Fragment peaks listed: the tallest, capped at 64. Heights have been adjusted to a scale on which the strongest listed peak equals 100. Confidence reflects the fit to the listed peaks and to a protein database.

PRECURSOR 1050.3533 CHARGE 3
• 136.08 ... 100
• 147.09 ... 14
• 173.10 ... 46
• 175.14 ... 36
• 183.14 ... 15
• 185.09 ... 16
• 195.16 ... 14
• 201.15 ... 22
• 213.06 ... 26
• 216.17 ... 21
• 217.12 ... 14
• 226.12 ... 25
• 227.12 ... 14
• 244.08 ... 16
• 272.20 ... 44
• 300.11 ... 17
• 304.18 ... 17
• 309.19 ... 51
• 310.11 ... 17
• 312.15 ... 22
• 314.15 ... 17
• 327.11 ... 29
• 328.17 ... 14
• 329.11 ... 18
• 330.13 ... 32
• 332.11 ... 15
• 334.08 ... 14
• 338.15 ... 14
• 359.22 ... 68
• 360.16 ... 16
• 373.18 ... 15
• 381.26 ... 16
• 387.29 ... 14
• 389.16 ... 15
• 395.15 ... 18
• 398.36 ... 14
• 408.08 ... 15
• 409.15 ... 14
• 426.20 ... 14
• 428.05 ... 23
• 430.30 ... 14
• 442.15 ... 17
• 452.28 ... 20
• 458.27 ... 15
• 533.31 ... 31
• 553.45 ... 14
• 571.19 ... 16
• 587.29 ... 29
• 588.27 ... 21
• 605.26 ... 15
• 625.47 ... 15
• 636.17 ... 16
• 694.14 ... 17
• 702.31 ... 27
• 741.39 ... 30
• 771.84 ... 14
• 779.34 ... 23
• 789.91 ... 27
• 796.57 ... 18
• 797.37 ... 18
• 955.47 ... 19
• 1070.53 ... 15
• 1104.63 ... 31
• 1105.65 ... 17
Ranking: no confident match

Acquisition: The material is from Mus musculus. Analysis was carried out on Orbitrap Fusion Lumos. MS2 resolution: low (0.5 m/z tolerance).